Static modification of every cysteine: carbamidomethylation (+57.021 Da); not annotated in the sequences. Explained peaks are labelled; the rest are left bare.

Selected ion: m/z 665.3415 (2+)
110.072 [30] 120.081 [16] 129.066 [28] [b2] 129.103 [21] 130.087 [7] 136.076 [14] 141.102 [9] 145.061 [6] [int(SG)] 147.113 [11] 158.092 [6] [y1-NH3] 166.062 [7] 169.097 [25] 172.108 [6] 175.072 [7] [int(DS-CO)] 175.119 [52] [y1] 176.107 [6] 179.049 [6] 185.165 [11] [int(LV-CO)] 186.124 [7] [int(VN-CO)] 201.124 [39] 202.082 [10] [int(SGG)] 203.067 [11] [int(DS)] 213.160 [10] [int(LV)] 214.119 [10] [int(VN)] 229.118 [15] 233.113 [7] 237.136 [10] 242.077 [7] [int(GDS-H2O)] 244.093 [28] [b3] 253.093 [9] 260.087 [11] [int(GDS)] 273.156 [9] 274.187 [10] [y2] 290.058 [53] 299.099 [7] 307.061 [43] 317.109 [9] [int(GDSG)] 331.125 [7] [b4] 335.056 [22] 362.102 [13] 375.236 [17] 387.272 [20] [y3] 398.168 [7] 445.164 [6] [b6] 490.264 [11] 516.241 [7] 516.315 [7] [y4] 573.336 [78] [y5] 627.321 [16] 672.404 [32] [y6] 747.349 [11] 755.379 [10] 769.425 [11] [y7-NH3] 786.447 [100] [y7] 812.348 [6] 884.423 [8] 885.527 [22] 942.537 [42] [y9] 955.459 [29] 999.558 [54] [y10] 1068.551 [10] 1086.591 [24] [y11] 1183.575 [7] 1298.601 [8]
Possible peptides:
- AGDSGGVNVGELVR (0.99)
Mods: none
Elemental formula: C54H92N18O21
Theoretical neutral mass: 1328.6684 Da
Precursor mass error: +0.0 ppm
Intensity explained: 52%
Bonds covered: 12 of 13
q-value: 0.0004
Stretches of unproven order: A1-G2

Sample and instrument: The study covers Spodoptera frugiperda and Trichoplusia ni. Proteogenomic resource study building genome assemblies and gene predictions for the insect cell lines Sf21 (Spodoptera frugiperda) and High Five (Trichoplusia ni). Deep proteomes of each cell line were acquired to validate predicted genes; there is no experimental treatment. Recorded for this sample: strain: Sf21; material: cells; extract: tryptic peptides, high pH reversed-phase prefractionated; method: MaxQuant Andromeda peak list, HCD FTMS. The peptides come from proteins digested with trypsin. Fragment peaks have been charge-reduced to 1+ wherever their charge could be determined.